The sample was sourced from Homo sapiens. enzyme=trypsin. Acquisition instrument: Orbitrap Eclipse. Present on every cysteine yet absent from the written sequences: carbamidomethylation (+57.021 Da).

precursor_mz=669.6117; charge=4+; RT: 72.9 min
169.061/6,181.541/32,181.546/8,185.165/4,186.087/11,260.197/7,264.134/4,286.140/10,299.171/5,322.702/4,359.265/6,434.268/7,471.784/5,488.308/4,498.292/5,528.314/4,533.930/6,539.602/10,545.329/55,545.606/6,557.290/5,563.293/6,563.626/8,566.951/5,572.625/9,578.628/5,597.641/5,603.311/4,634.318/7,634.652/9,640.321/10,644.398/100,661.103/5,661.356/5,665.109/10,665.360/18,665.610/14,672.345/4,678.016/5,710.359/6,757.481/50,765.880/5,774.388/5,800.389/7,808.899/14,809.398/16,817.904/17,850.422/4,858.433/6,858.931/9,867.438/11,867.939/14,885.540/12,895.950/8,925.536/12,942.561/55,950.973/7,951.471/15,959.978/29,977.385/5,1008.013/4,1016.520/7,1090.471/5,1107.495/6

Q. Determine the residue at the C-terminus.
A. Lysine, symbol K.

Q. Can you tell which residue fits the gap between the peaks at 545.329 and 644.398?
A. Observed difference: 99.069. Matching residue: valine (V). Residue mass: 99.068.

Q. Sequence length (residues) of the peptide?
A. 24 residues long.

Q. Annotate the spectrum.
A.
ion	m/z
y2	260.197
y3	359.265
y4	488.308
y5	545.329
y6	644.398
y6++	322.702
y7	757.481
y8	885.540
y9	942.561
y9++	471.784
b9	1107.495
b12++	710.359
b13++	774.388
b14++	817.904
b14+++	545.606
b15++	867.438
b15+++	578.628
b16++	895.950
b16+++	597.641
b17++	959.978
b17+++	640.321
b18++	1016.520
b18+++	678.016
y8-H2O++	434.268
y9-NH3	925.536
b8-NH3	977.385
b9-NH3	1090.471
b13-NH3++	765.880
b14-H2O++	808.899
b14-NH3++	809.398
b15-H2O++	858.433
b15-NH3++	858.931
b17-H2O++	950.973
b17-NH3++	951.471
b18-NH3++	1008.013
a2	264.134
p-H2O++++	665.109
p-NH3++++	665.360
int. GQ	186.087
int. VGE	286.140
int. GQI	299.171
p-NH3++++ isotope	665.610
b15++ isotope	867.939

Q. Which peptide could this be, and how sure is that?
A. QYEKSENDLKALQSVGQIVGEVLK
Confidence: firm, 99%

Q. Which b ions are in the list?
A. b9, b12, b13, b14, b15, b16, b17 and b18.

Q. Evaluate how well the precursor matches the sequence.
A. theoretical_mz=669.6117; error=0.0 ppm.

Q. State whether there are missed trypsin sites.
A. 2, on the C-terminal side of K4 and K10.

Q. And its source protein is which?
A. 26S proteasome regulatory subunit 10B (PSMC6, P62333), residues 39 to 62.